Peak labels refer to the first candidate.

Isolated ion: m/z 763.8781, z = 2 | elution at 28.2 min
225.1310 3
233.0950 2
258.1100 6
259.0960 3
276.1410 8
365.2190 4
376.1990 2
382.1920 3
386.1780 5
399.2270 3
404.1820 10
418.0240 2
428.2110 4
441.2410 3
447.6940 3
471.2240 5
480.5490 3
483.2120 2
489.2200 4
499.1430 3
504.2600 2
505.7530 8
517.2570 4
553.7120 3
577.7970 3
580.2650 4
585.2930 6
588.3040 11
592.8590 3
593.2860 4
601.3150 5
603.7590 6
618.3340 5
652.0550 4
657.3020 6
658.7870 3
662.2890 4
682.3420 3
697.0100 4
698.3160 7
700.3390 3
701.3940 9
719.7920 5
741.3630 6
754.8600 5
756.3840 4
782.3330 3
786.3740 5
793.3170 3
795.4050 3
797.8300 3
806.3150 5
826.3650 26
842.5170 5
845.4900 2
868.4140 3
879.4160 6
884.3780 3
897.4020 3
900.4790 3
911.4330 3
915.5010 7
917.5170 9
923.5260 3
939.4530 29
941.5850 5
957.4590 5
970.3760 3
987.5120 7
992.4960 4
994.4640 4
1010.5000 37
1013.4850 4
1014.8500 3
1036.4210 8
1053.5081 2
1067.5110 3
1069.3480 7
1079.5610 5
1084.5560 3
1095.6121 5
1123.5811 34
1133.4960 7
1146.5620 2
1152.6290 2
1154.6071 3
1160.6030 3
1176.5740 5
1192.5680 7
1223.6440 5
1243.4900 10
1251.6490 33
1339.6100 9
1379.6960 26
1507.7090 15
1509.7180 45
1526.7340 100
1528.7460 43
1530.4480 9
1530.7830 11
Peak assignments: y2-H2O (258.1100), y2-NH3 (259.0960), b3 (382.1920), y3 (404.1820), b9 2+ (505.7530), y4 (517.2570), y5 (588.3040), b6 (698.3160), y6 (701.3940), precursor-H2O 2+ (754.8600), b7 (826.3650), b8 (939.4530), b9-H2O (992.4960), b9 (1010.5000), b10 (1123.5811), a11 (1223.6440), b11 (1251.6490), b12 (1379.6960)
Putative IDs:
* MIHNAMQLALQQE	secure, 99%
Molecular formula: C64H107N19O20S2
Calculated monoisotopic mass: 1525.7381 Da
Matched intensity: 32%
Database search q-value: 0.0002
Neutral mass: 1525.742 Da

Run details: Source species: Phytophthora nicotianae. The sample: material: zoospore flagella membrane fraction; time: zoospore stage; medium: V8 liquid medium, then 2% water agar for 7 days, zoospores released in water; extract: membrane-enriched (Mem-PER), SDS-PAGE gel band in-gel tryptic digest. enzyme=trypsin. Mass spectrometer used: timsTOF Pro.